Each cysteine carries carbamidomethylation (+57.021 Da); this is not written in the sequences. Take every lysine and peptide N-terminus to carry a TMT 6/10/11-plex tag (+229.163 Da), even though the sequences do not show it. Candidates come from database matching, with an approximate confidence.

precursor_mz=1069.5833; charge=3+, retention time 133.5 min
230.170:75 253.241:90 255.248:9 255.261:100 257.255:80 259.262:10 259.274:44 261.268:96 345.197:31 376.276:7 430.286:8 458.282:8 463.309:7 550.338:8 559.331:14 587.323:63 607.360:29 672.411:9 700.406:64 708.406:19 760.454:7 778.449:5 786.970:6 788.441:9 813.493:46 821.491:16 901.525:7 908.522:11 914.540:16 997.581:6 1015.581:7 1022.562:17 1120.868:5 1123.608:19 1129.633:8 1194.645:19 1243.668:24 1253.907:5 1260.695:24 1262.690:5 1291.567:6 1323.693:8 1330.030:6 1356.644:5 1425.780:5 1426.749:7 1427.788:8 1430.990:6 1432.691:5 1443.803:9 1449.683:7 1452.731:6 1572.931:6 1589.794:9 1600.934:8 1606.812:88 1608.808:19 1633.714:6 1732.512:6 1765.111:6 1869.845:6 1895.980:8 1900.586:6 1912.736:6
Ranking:
1) DLEIITTNNKPGEEATNSLTGSSK (99%)
Mods: only the fixed ones; Mass error: -0.2 ppm; Bonds covered: 22 of 23; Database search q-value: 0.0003; Protein's organism: Mytilus galloprovincialis; Measured neutral mass: 3205.728 Da; Order not shown by the fragments: P11-G12
Labelled peaks: 230.170: intact tag; 345.197: b1; 376.276: y1; 430.286: a2; 458.282: b2; 463.309: y2; 550.338: y3; 559.331: a3; 587.323: b3; 607.360: y4; 672.411: a4; 700.406: b4; 708.406: y5; 813.493: b5; 821.491: y6; 908.522: y7; 914.540: b6; 997.581: b7-H2O; 1015.581: b7; 1022.562: y8; 1123.608: y9; 1129.633: b8; 1194.645: y10; 1243.668: b9; 1323.693: y11; 1452.731: y12; 1572.931: a10; 1589.794: y14-NH3; 1600.934: b10; 1606.812: y14

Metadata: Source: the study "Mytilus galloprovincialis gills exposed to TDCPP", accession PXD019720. Species sampled: Mytilus galloprovincialis. The sample: run type: fraction series; material: gills; mixed conditions: control, solvent control (acetone) and TDCPP 10 µg/L at 7 and 28 days; extract: high pH reversed-phase peptide fraction; fraction: fraction 4. The peptides come from proteins digested with trypsin. Spectra from LTQ Orbitrap Elite.